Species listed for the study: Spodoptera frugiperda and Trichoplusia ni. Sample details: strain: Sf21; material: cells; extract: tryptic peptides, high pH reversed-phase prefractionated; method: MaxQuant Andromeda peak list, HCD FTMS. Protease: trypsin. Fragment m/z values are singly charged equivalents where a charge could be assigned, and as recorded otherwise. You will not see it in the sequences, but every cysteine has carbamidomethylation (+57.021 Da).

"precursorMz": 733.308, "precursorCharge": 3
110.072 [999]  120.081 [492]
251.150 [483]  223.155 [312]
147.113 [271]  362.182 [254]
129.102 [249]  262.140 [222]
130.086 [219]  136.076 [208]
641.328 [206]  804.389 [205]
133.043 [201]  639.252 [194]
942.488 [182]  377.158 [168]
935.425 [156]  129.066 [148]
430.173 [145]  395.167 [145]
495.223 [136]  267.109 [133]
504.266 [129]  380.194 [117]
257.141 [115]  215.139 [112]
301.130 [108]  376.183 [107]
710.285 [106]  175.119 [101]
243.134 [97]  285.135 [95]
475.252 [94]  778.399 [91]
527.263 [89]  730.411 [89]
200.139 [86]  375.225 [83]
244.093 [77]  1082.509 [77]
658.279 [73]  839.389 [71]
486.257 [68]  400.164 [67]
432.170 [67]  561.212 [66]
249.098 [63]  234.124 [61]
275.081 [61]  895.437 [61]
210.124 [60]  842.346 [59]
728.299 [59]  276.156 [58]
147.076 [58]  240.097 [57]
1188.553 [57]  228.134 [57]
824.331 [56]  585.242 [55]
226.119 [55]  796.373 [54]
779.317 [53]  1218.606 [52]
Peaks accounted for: y1 147.113, y2 262.140, y3 375.225, y4 504.266, y5 641.328, y6 804.389, y7 935.425, y8 1082.509, b3 395.167, b6 728.299, b7 842.346, y1-H2O 129.102, y1-NH3 130.086, y4-H2O 486.257, b2-H2O 240.097, b3-H2O 377.158, b5-H2O 639.252, b6-H2O 710.285, b7-H2O 824.331, int EL-CO 215.139, int EL 243.134, int HE-H2O 249.098, int HF-CO 257.141, int HE 267.109, int NC 275.081, int HF 285.135, int YH 301.130, int HEL-H2O 362.182, int HEL 380.194, int HFD 400.164, int YHE 430.173, int MYH 432.170, int HELD 495.223, int MYHE 561.212, Imm-H 110.072, Imm-F 120.081, Imm-C(cam) 133.043, Imm-Y 136.076
Possible sequences:
1) EQHFDANCNFMYHELDK (firm, 98%)
Explained intensity: 70%; Stretches of unproven order: E1-H3, F4-A6, C8-N9